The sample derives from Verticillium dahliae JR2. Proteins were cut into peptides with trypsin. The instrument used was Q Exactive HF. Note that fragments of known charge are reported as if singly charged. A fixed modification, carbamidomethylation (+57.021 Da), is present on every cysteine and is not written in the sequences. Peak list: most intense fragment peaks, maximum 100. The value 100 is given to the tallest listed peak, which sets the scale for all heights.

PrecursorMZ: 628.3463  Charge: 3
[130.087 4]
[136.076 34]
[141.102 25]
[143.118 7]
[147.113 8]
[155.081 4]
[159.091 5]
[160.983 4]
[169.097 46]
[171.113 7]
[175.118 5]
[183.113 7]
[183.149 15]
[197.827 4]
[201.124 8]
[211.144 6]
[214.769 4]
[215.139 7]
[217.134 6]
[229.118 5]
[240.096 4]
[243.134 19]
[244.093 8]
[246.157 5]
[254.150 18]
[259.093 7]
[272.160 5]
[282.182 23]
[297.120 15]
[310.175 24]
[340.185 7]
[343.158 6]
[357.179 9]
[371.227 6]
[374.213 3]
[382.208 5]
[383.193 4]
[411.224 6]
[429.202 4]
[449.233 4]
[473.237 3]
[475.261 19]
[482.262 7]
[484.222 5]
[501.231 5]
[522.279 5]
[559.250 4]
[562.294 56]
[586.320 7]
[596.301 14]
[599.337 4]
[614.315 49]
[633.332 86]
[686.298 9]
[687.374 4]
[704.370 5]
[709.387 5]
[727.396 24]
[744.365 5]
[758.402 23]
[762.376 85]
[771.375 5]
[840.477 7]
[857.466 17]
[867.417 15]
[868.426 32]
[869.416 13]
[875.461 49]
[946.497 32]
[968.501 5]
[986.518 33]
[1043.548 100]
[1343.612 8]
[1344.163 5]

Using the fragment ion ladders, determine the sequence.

The 3+ precursor at m/z 628.3463 corresponds to a neutral mass of 1882.017 Da.

The y ladder begins at 19.018 (water plus a proton) and is read from the C-terminus:
y1 175.118: +156.100 = R
y2 246.157: +71.039 = A
y3 374.213: +128.056 = Q
y4 475.261: +101.048 = T
y5 562.294: +87.033 = S
y6 633.332: +71.038 = A
y7 762.376: +129.044 = E
y8 875.461: +113.085 = L/I
y9 946.497: +71.036 = A
y10 1043.548: +97.051 = P
How far from the last y ion to MH+? 839.48 = residues left unassigned

For the b series, read from the N-terminus and start from a proton (1.007):
b2 201.124: +200.117 = a gap that fits L/I + S, or T + V (order open)
b3 272.160: +71.036 = A
b4 371.227: +99.067 = V
b6 614.315: +243.088 = a gap that fits D + Q, or E + N, or G + W (order open)
b7 727.396: +113.081 = L/I
b8 840.477: +113.081 = L/I

That gives [200.117 Da]AV[243.088 Da]LLPALEASTQAR; these steps do not settle the rest. Leu and Ile weigh the same, so both are written L.

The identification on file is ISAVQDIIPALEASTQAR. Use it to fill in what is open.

The gap of 200.117 is IS, calculated 200.116.
The gap of 243.088 is QD, calculated 243.086.
Calculated mass 1882.016 Da; observed 1882.017 Da.

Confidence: 0.99
Ion assignments: 175.118 [y1] | 246.157 [y2] | 374.213 [y3] | 475.261 [y4] | 562.294 [y5] | 633.332 [y6] | 762.376 [y7] | 875.461 [y8] | 946.497 [y9] | 1043.548 [y10] | 522.279 [y10^2] | 201.124 [b2] | 272.160 [b3] | 371.227 [b4] | 614.315 [b6] | 727.396 [b7] | 840.477 [b8] | 744.365 [y7-H2O] | 183.113 [b2-H2O] | 254.150 [b3-H2O] | 482.262 [b5-NH3] | 596.301 [b6-H2O] | 709.387 [b7-H2O] | 586.320 [a6] | 141.102 [int. PA-CO] | 143.118 [int. AV-CO] | 169.097 [int. PA] | 171.113 [int. AV] | 183.149 [int. IP-CO] | 211.144 [int. IP] | 215.139 [int. LE-CO] | 229.118 [int. DI] | 243.134 [int. LE] | 244.093 [int. QD] | 282.182 [int. IPA] | 357.179 [int. QDI] | 411.224 [int. PALE]